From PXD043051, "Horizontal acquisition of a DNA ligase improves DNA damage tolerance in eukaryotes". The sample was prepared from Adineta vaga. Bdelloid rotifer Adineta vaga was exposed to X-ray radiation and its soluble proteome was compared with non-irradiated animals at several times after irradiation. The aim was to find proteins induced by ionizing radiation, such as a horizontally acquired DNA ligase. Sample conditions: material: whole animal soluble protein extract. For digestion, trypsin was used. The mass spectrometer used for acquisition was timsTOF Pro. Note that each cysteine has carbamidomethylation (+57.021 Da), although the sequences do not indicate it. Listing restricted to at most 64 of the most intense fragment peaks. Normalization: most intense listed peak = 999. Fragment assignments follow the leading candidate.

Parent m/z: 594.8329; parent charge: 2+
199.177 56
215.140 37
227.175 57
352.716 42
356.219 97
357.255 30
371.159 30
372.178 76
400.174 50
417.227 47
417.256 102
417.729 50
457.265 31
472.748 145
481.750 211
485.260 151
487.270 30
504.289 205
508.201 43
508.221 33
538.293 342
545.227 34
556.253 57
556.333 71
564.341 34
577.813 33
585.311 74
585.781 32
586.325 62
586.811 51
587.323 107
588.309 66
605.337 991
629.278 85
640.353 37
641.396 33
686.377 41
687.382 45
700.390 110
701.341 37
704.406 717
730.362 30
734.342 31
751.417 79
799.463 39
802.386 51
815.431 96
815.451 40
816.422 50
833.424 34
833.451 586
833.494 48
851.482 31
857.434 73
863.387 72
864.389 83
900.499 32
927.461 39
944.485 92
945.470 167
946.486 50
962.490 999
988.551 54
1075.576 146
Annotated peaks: y3 +NKR 417.256, y4 +S 504.289, y5 +T 605.337, y6 +V 704.406, y7 +E 833.451, y7(2+) 417.227, y8 +E 962.490, y8(2+) 481.750, y9 +L 1075.576, y9(2+) 538.293, b2 +LL 227.175, b3 +E 356.219, b4 +E 485.260, y5-18 587.323, y5-17 588.309, y6-17 687.382, y7-18 815.431, y7-17 816.422, y8-18 944.485, y8-17 945.470, y8-18(2+) 472.748, a2 199.177, a4 457.265, precursor-17(2+) 586.325, LEE internal 372.178, y7(2+) M+1 417.729
Potential peptides:
1. LLEEVTSNKR (0.99)
Mods: none
Chemical formula: C50H89N15O18
Theoretical neutral mass: 1187.6510 Da
Intensity explained: 76%
Cleavages seen: 7 of 9
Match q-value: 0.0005
Precursor neutral mass: 1187.651 Da
Order not shown by the fragments: N8-R10